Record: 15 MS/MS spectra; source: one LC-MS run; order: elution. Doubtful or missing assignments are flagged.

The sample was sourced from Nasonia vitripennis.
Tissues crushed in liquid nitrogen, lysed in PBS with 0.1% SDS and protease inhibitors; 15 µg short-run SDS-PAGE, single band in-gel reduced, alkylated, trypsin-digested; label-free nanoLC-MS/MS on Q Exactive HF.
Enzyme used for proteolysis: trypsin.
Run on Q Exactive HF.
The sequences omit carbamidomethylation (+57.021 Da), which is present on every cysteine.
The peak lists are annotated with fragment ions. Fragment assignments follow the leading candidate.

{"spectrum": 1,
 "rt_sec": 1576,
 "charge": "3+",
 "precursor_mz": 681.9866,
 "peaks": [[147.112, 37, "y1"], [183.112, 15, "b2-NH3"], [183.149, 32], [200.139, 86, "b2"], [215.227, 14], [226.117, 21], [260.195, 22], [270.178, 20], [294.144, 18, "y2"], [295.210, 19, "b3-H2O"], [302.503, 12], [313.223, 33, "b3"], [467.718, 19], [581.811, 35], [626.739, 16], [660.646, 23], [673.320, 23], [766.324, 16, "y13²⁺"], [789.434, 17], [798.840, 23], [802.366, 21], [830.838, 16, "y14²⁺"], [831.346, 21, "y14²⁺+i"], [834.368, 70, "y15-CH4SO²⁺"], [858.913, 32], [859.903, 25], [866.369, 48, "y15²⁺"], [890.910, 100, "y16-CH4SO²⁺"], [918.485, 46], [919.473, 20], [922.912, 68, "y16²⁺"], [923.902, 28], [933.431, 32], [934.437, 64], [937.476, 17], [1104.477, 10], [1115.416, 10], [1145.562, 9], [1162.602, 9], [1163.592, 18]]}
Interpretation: AKLAEQAERYDDM(+15.99)AAAM(+15.99)K
Probability: 0.90
Also possible: none in contention
Theoretical neutral mass: 2042.9401 Da | Error: -1.1 ppm | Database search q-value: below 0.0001 | Precursor neutral mass: 2042.938 Da

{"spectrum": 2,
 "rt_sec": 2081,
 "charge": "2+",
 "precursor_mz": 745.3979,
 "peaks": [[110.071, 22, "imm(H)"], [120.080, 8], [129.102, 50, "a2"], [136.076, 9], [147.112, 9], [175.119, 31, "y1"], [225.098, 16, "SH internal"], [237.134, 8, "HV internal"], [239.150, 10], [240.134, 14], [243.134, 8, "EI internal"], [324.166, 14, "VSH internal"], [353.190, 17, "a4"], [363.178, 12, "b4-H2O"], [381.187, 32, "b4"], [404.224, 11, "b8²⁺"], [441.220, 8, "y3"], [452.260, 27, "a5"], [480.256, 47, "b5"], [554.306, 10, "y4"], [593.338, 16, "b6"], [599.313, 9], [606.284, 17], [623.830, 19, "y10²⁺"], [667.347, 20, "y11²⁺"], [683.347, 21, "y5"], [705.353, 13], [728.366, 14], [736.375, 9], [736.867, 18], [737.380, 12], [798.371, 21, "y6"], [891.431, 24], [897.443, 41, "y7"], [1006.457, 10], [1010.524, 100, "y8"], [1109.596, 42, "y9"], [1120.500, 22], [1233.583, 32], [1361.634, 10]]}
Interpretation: GVSHVIVDEIHER
Probability: 0.90
Also possible: none in contention
Theoretical neutral mass: 1488.7685 Da | Error: +8.6 ppm | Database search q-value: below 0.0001 | Precursor neutral mass: 1488.781 Da

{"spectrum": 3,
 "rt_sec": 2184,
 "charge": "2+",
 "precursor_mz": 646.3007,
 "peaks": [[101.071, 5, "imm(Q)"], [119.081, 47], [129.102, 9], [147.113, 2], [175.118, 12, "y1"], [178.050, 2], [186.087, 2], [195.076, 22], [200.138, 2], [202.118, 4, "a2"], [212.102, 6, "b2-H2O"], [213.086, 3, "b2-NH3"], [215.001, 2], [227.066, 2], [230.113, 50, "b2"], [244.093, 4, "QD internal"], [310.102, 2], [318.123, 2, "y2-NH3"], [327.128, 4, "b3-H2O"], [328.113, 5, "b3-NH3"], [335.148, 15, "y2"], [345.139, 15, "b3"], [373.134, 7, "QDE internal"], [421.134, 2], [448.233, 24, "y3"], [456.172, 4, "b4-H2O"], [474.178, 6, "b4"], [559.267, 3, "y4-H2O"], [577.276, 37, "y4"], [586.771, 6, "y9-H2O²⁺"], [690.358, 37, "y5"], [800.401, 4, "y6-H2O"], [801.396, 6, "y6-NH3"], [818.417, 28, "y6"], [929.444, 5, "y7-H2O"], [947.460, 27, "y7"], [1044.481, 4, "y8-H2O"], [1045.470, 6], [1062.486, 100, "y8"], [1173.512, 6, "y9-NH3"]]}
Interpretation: TQDEQLELCR
Probability: 0.99
Also possible: none in contention
Theoretical neutral mass: 1290.5874 Da | Error: -0.4 ppm | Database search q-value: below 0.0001 | Precursor neutral mass: 1290.587 Da

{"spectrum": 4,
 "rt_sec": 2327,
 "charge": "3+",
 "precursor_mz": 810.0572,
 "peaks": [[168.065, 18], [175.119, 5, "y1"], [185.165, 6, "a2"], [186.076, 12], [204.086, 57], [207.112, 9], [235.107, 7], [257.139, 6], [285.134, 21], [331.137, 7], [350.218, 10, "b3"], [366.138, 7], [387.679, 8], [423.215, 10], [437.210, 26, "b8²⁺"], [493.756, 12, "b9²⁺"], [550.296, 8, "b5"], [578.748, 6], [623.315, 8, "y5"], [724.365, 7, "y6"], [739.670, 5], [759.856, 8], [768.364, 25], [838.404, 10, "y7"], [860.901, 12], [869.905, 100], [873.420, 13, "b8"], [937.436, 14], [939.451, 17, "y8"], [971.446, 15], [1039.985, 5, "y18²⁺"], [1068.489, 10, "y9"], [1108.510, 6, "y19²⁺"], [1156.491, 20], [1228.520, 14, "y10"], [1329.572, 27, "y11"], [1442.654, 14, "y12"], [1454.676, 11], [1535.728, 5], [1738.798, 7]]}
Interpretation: VLHEAEGHIITCETNTGEVYR
Probability: 0.99
Also possible: none in contention
Theoretical neutral mass: 2427.1489 Da | Error: +0.4 ppm | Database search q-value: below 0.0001 | Precursor neutral mass: 2427.150 Da

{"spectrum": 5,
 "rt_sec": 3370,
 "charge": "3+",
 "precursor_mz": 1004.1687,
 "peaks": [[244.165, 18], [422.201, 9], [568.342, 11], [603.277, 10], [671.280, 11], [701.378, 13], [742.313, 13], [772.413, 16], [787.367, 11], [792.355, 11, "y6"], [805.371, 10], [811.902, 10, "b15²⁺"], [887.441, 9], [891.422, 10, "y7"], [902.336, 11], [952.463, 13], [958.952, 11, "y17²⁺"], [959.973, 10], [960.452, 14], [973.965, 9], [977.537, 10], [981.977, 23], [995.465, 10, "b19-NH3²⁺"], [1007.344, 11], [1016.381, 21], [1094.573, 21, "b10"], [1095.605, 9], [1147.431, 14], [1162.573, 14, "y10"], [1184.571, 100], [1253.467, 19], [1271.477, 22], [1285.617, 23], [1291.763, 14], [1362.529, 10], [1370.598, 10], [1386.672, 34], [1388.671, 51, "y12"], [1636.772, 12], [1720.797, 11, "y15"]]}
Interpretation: KANLHIGNVM(+15.99)PVGQM(+15.99)PEGTIVCNLEEK
Probability: 0.60
Also possible: none in contention
Precursor neutral mass: 3009.484 Da
Looks chimeric with: EIQSYTTPAEDAPAGVMAR [z=2] - y7 701.38, y8 772.41, y9 887.44, y12 1184.57, y13 1285.62, y14 1386.67

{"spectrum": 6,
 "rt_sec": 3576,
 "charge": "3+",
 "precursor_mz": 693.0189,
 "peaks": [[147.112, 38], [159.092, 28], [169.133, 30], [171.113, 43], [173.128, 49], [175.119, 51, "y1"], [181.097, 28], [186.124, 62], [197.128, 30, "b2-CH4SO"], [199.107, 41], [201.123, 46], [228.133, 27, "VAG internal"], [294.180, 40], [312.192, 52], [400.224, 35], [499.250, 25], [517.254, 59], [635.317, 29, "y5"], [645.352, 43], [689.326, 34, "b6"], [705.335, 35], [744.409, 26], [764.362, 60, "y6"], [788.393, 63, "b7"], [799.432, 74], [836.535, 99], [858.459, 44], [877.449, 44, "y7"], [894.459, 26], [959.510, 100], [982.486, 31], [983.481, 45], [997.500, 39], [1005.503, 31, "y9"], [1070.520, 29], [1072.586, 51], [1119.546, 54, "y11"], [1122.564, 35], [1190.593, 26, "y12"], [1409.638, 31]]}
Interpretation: M(+15.99)IKNDAVVAGGGAIEMELSR
Probability: 0.90
Also possible: none in contention
Theoretical neutral mass: 2076.0344 Da | Error: +0.2 ppm | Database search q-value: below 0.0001 | Precursor neutral mass: 2076.035 Da

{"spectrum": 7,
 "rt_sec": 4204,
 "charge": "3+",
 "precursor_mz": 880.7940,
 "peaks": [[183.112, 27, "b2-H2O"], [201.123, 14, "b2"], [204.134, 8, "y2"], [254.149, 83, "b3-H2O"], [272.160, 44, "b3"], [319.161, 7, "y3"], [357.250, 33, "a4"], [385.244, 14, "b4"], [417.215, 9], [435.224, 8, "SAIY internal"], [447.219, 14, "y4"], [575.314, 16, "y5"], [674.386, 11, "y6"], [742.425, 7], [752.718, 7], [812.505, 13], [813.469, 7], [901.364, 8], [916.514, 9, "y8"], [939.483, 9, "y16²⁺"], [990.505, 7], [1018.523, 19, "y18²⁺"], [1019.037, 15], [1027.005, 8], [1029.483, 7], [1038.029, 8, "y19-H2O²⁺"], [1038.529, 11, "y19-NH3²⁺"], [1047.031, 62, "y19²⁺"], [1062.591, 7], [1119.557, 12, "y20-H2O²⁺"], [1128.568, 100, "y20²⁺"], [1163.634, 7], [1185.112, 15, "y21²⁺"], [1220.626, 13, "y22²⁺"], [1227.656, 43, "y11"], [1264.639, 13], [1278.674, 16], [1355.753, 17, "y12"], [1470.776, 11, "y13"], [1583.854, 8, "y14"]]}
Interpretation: LSAIYGGTYMLDKPVDEIVKQDGK
Probability: 0.99
Also possible: none in contention
Theoretical neutral mass: 2639.3517 Da | Error: +3.2 ppm | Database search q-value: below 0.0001 | Precursor neutral mass: 2639.360 Da

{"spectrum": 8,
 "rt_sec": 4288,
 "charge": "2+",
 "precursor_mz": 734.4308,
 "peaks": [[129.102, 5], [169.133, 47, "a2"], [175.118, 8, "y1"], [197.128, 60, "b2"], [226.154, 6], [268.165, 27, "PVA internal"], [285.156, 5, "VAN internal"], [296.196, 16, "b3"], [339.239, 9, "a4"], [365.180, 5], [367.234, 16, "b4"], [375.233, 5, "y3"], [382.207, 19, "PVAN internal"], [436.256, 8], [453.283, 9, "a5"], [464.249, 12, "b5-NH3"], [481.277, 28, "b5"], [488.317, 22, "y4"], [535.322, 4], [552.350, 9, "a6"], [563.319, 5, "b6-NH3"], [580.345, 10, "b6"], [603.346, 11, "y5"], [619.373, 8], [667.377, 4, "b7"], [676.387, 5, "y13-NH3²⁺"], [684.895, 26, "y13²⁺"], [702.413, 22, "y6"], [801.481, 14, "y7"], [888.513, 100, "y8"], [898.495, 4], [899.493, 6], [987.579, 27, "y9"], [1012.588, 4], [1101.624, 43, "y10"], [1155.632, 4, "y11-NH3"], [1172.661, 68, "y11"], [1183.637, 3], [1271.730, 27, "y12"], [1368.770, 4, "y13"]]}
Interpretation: VPVANVSVVDLTVR
Probability: 0.99
Also possible: none in contention
Theoretical neutral mass: 1466.8457 Da | Error: +0.9 ppm | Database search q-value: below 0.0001 | Precursor neutral mass: 1466.847 Da

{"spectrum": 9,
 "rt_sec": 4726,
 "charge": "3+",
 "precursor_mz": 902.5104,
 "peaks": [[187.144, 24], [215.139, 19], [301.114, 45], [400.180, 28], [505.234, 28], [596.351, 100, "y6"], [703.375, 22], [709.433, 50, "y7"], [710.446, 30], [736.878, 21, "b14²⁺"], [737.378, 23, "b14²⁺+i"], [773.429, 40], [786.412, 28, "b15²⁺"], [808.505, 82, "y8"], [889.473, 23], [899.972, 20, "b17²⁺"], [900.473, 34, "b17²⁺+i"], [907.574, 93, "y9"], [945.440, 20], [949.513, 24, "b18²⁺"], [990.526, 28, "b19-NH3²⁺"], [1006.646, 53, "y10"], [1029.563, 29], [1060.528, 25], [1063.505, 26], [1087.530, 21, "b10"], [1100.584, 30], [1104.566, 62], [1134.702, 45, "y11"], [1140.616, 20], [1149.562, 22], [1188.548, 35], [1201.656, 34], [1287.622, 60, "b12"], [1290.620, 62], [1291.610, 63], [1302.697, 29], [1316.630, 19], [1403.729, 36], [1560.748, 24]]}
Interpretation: GFTGPDQLRDSLKGVQVVVIPAGVPR
Probability: 0.90
Also possible: none in contention
Theoretical neutral mass: 2704.5024 Da | Error: +2.6 ppm | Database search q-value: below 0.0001 | Precursor neutral mass: 2704.509 Da

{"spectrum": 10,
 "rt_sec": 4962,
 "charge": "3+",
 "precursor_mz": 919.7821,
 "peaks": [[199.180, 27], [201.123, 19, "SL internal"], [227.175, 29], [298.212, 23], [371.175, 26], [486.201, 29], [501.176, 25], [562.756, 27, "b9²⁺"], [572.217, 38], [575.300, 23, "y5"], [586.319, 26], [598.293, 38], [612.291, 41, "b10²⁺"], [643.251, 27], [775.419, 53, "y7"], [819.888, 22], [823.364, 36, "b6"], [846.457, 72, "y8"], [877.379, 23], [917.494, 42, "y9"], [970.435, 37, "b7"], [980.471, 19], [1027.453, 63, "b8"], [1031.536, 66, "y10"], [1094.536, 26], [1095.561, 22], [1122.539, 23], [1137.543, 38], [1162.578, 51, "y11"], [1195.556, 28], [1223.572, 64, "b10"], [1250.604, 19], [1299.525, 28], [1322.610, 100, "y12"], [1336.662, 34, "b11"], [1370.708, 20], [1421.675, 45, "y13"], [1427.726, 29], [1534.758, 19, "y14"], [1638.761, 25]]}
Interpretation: CYKEEIFGPVLVCMNAASLDEAIK
Probability: 0.99
Also possible: none in contention
Theoretical neutral mass: 2756.3223 Da | Error: +0.8 ppm | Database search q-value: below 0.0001 | Precursor neutral mass: 2756.324 Da

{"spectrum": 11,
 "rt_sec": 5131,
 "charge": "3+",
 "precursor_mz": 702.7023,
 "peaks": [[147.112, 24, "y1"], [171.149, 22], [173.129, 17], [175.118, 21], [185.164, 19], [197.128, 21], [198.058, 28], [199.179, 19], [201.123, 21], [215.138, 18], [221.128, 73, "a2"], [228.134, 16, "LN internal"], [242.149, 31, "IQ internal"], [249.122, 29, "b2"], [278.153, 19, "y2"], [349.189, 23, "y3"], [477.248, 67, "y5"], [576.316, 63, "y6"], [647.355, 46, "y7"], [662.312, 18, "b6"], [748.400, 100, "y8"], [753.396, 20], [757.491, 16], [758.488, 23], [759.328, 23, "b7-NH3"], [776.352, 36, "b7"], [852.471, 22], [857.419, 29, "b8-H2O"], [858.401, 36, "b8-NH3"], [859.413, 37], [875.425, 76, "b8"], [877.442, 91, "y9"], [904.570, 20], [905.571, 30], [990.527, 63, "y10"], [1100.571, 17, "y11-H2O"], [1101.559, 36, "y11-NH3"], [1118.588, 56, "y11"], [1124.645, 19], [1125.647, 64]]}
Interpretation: TFENGLNVIQLETAVGAAMK
Probability: 0.99
Also possible: none in contention
Theoretical neutral mass: 2105.0827 Da | Error: +1.1 ppm | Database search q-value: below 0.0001 | Precursor neutral mass: 2105.085 Da

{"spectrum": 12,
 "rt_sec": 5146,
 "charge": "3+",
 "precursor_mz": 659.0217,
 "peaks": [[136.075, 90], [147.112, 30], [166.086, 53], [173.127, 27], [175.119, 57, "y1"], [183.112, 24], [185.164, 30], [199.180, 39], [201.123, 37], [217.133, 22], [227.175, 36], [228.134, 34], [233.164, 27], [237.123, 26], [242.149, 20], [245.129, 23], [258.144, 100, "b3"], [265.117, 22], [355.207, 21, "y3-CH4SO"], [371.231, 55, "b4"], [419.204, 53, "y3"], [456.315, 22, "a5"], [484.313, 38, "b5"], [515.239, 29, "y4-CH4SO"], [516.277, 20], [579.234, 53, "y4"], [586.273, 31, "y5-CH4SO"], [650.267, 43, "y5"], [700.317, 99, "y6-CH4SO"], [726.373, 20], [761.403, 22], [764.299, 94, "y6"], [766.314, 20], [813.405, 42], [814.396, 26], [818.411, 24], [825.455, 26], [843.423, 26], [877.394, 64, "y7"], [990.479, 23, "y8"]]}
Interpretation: SGLLLVTGPFLINACPM(+15.99)R
Probability: 0.99
Also possible: none in contention
Theoretical neutral mass: 1974.0431 Da | Error: +0.1 ppm | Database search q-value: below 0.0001 | Precursor neutral mass: 1974.043 Da

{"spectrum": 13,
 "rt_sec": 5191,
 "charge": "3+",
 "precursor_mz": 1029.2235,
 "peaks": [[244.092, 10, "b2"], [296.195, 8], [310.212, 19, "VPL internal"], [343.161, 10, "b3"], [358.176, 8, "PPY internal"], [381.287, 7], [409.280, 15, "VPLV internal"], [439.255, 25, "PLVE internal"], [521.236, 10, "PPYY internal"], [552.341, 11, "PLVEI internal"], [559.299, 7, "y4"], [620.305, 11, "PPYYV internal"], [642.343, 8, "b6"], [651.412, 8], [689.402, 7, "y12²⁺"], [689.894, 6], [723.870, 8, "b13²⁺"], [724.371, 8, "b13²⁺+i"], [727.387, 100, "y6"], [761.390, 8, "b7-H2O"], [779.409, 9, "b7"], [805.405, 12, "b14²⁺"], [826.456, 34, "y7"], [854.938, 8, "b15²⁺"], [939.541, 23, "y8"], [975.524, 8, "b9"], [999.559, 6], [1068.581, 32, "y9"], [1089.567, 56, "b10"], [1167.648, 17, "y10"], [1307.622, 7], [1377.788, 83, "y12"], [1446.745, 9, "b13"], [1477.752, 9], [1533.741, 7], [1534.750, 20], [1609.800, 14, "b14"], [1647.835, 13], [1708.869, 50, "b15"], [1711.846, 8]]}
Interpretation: DQVIVSHPVNPPYYVPLVEIVPAPWTR
Probability: 0.99
Also possible: none in contention
Theoretical neutral mass: 3084.6437 Da | Error: +1.6 ppm | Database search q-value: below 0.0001 | Precursor neutral mass: 3084.649 Da

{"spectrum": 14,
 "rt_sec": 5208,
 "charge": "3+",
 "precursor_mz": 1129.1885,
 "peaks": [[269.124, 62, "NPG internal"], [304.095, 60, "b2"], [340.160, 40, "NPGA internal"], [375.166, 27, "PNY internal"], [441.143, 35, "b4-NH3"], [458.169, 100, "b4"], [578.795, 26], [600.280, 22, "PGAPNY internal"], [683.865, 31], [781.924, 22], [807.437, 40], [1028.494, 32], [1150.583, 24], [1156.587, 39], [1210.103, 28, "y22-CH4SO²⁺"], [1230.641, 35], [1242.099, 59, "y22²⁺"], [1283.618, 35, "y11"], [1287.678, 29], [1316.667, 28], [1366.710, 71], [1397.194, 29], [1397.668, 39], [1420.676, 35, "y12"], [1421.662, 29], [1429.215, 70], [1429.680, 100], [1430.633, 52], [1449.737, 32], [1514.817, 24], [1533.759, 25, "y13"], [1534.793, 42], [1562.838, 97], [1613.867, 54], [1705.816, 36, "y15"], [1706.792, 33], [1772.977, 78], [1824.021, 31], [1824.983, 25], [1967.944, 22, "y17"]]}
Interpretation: (+42.01)-M(+15.99)NPGAPNYPM(+15.99)ASLYVGDLHSDITEAMLFEK
Probability: 0.90
Also possible: none in contention
Theoretical neutral mass: 3384.5353 Da | Error: +2.5 ppm | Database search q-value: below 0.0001 | Precursor neutral mass: 3384.544 Da

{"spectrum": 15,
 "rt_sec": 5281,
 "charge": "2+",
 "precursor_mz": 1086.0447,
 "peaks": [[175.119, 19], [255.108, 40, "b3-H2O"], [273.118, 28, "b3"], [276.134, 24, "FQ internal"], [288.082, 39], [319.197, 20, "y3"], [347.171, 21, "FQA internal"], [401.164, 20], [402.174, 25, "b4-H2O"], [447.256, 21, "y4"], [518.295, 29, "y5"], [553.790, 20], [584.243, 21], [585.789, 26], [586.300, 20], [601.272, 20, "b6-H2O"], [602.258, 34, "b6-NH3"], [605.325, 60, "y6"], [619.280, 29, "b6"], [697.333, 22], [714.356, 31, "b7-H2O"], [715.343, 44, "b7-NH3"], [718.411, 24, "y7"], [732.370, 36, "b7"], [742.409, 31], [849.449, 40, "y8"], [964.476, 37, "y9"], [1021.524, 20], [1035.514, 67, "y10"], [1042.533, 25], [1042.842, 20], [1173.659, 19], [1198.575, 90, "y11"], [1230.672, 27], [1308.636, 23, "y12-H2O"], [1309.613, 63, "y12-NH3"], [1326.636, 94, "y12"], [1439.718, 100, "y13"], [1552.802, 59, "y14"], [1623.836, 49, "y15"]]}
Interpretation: NGTFQALIQYADMLSAQTAK
Probability: 0.99
Also possible: none in contention
Theoretical neutral mass: 2170.0729 Da | Error: +0.9 ppm | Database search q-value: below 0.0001 | Precursor neutral mass: 2170.075 Da